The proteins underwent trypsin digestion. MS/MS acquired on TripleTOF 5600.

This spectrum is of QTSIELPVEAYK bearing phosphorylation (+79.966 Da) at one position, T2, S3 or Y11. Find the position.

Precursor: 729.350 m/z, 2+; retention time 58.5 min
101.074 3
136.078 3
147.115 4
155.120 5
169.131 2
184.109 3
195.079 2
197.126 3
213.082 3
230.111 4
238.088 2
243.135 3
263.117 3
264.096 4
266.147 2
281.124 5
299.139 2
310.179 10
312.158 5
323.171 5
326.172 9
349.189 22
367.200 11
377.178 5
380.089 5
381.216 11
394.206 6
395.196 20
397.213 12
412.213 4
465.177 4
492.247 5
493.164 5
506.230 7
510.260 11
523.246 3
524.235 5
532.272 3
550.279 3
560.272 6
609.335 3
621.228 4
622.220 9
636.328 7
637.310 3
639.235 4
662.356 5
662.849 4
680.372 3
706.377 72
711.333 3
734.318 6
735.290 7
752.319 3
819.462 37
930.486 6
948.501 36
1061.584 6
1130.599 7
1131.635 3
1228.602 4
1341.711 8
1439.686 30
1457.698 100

What is seen for b2 at 230.111 and y10 at 1228.602 fits S3 and does not fit T2. The fragment evidence, y6 at 706.377, y7 at 819.462 and y8 at 948.501, agrees with S3 but not with Y11. With the modification at S3, the peptide reads QTS[+79.9663]IELPVEAYK.

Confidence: 98%
Explained peaks:
136.078 → Y immonium
147.115 → y1
230.111 → b2
243.135 → internal-IE
299.139 → b3-H3PO4
310.179 → y2
326.172 → internal-PVE
380.089 → b3-NH3
381.216 → y3
412.213 → b4-H3PO4
492.247 → y4-H2O
493.164 → b4-NH3
510.260 → y4
560.272 → internal-PVEAY
609.335 → y5
621.228 → b5-H2O
622.220 → b5-NH3
639.235 → b5
680.372 → precursor-H3PO4++
706.377 → y6
734.318 → b6-H2O
735.290 → b6-NH3
752.319 → b6
819.462 → y7
930.486 → y8-H2O
948.501 → y8
1061.584 → y9
1130.599 → y10-H3PO4
1228.602 → y10
1457.698 → precursor